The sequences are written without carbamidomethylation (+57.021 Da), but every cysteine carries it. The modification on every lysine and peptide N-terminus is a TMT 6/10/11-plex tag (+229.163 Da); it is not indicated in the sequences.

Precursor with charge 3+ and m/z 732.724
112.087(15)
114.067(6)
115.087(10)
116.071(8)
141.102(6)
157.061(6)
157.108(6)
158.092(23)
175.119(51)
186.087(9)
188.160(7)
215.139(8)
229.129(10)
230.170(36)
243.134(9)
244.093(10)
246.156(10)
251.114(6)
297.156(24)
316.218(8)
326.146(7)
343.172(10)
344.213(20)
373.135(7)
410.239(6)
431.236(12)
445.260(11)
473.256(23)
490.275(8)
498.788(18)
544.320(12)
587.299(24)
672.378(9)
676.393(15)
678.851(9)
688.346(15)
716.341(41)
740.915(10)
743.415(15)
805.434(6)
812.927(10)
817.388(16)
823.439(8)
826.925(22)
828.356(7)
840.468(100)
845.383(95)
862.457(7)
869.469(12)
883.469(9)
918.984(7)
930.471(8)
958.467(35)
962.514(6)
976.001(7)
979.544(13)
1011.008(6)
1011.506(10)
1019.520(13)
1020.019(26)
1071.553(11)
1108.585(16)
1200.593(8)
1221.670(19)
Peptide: NENEEILERPAQLANAR (confident)
Modifications: only the fixed ones | Monoisotopic mass: 2195.1497 Da | Bond coverage: 16 of 16 | Residues whose order the peaks leave open: none
What each peak is:
m/z 840.468: y8
m/z 845.383: b5
m/z 175.119: y1
m/z 716.341: b4
m/z 230.170: whole tag
m/z 958.467: b6
m/z 297.156: int(PAQ)
m/z 587.299: b3
m/z 158.092: y1-NH3
m/z 473.256: b2
m/z 826.925: b12++
m/z 344.213: b1
m/z 1221.670: y11-NH3
m/z 498.788: y9++
m/z 817.388: a5
m/z 1108.585: y10-NH3
m/z 112.087: Imm-R-NH3
m/z 743.415: y7
m/z 688.346: a4
m/z 676.393: y12++
m/z 979.544: y9-NH3
m/z 431.236: y4
m/z 544.320: y5
m/z 1071.553: b7
m/z 445.260: a2
m/z 740.915: y13++
m/z 246.156: y2
m/z 343.172: y3-NH3
m/z 229.129: y2-NH3
m/z 244.093: int(EN)
m/z 678.851: b9++
m/z 243.134: int(EI)
m/z 672.378: y6
m/z 186.087: int(AN)
m/z 883.469: b13++
m/z 823.439: y8-NH3
m/z 215.139: int(EI-CO)
m/z 316.218: a1
m/z 1200.593: b8
m/z 490.275: y9-NH3++
m/z 930.471: a6
m/z 373.135: int(ENE)
m/z 976.001: b15++
m/z 828.356: b5-NH3
m/z 918.984: b14++
m/z 862.457: y15++
m/z 805.434: y14++
m/z 410.239: int(PAQL)
m/z 157.108: y1-H2O

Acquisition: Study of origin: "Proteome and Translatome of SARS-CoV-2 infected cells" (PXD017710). Organism of origin: Homo sapiens. Experimental condition: run type: fraction series; material: cells; fraction: 2. Peptides were produced with trypsin as the protease. How were the spectra acquired? On Q Exactive HF, using HCD.